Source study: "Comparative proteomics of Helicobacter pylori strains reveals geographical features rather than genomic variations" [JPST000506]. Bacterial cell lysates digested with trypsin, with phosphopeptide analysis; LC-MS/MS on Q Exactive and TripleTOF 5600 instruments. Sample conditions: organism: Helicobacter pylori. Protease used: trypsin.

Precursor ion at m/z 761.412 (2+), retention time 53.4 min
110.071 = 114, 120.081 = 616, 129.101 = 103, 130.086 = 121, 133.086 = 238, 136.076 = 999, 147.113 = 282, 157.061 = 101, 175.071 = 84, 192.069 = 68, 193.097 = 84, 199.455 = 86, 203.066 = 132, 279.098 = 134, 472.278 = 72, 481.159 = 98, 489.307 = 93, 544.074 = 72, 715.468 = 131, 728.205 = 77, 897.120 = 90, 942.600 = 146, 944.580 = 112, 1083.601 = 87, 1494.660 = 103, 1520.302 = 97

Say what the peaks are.
147.113: y1; 489.307: y4; 715.468: y6; 942.600: y8; 203.066: b2; 481.159: b4; 129.101: y1-18; 130.086: y1-17; 472.278: y4-17; 175.071: a2; 279.098: internal DY; 136.076: imm Y

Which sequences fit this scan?
SDYDVNLLIQTIK
Chance of being right: 99%
Alternative assignments: -